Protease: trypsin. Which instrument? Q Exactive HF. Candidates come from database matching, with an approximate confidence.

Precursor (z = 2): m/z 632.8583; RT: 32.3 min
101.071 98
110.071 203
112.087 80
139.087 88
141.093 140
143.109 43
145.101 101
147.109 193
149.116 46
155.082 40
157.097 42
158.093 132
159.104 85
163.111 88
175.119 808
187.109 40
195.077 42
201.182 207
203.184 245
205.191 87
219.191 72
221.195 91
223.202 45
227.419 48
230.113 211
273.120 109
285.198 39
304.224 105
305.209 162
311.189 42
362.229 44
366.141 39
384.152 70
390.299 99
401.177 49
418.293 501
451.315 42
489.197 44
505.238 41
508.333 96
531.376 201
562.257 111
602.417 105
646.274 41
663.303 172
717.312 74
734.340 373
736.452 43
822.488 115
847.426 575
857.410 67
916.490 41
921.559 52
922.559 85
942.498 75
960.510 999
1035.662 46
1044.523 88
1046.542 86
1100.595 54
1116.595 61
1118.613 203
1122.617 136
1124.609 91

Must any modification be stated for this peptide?
Yes, specifically an iTRAQ 8-plex tag on the N-terminus.

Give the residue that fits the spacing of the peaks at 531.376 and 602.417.
A difference of 71.041 is observed; it matches alanine (A), residue mass 71.037.

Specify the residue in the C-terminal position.
Arginine, written R.

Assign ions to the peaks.
175.119 y1 +R, 505.238 y4 +SQD, 562.257 y5 +G, 663.303 y6 +T, 734.340 y7 +A, 847.426 y8 +L, 418.293 b1 +(itraq8)-L, 531.376 b2 +L, 602.417 b3 +A, 158.093 y1-NH3, 273.120 y2-NH3, 401.177 y3-NH3, 646.274 y6-NH3, 717.312 y7-NH3, 390.299 a1, 230.113 int(ATG), 101.071 immonium Q, 112.087 immonium R-NH3

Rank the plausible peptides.
(itraq8)-LLATGSQDR - firm

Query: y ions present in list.
y1, y4, y5, y6, y7 and y8.

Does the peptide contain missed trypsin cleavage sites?
No.